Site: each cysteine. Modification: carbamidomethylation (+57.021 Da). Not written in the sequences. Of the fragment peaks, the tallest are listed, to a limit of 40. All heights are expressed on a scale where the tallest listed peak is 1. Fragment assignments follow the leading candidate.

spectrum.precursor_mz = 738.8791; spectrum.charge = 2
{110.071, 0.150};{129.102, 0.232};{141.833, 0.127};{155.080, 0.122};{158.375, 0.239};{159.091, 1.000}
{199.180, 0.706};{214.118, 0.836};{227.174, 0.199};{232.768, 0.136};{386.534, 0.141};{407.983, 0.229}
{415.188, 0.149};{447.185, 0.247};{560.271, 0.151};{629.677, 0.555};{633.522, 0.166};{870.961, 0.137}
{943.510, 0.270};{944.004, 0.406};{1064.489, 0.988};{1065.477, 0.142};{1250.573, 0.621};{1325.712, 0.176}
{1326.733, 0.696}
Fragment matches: 1064.49: y10, 1250.57: y11, 227.17: b2, 129.10: y1-H2O, 199.18: a2, 159.09: imm. W
Proposed peptides: {"LLWSSNLNVDGMK": 0.60}
Neutral mass: 1475.744 Da

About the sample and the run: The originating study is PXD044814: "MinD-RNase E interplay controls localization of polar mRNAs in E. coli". The origin of the sample is Escherichia coli. Conditions of this sample: strain: chi1488 (minicell-producing); material: minicells (cell poles); extract: anti-GFP pull-down of MS2-GFP-bound RNA, on-bead tryptic digest. Proteins were digested with trypsin. Acquisition instrument: Q Exactive Plus. Fragments with a clear isotope pattern were recalculated as singly charged ions.